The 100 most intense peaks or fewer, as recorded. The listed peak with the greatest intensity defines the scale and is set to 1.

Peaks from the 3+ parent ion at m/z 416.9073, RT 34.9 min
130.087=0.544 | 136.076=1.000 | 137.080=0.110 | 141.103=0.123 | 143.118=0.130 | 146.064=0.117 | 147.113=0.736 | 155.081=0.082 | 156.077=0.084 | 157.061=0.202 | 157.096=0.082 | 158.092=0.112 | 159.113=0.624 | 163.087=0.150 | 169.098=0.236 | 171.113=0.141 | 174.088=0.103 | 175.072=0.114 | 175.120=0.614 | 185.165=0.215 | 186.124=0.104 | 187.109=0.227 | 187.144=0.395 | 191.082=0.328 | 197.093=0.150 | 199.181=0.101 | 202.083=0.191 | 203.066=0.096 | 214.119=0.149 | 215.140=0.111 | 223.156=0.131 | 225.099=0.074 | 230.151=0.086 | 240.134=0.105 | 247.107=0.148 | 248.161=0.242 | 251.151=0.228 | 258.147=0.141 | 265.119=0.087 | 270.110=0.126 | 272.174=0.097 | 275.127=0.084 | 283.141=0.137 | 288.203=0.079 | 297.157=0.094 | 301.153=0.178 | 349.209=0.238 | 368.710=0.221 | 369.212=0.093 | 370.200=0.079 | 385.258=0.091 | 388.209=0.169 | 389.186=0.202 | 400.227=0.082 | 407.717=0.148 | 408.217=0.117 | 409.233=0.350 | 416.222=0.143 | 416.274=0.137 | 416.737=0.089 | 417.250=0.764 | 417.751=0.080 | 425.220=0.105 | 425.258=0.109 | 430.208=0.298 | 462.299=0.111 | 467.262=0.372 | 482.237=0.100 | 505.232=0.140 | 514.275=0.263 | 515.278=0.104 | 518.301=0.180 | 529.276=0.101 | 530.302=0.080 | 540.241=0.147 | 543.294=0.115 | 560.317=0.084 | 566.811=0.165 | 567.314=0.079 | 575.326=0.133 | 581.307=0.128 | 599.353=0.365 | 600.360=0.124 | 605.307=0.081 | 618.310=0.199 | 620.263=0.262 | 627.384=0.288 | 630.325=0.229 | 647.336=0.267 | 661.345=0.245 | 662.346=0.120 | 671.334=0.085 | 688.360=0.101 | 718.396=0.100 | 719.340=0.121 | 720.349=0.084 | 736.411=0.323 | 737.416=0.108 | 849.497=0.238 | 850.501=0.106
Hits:
1. VNSVLHHITTK (firm)
Modified residues: none
Formula: C55H93N17O16
Explained intensity: 27%
Cleavages seen: 9 of 10
Peak labels: 130.087 (y1-NH3), 147.113 (y1), 186.124 (a2), 197.093 (b2-NH3), 214.119 (b2), 230.151 (y2-H2O), 248.161 (y2), 283.141 (b3-H2O), 301.153 (b3), 349.209 (y3), 368.710 (y6^2), 369.212 (y6^2 M+1), 388.209 (LHH internal), 518.301 (y9^2), 543.294 (b10-NH3^2), 566.811 (y10-NH3^2), 567.314 (y10-NH3^2 M+1), 575.326 (y10^2), 599.353 (y5), 600.360 (y5 M+1), 718.396 (y6-H2O), 736.411 (y6), 737.416 (y6 M+1), 849.497 (y7), 850.501 (y7 M+1)

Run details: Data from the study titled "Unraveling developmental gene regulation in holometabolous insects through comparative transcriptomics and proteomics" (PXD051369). Source organism: Bombyx mori. Recorded for this sample: material: whole animal; time: pupa, day 3 post-pupation; stage: pupa. The proteins were cleaved with trypsin. Fragmentation: HCD; instrument: Orbitrap Exploris 480.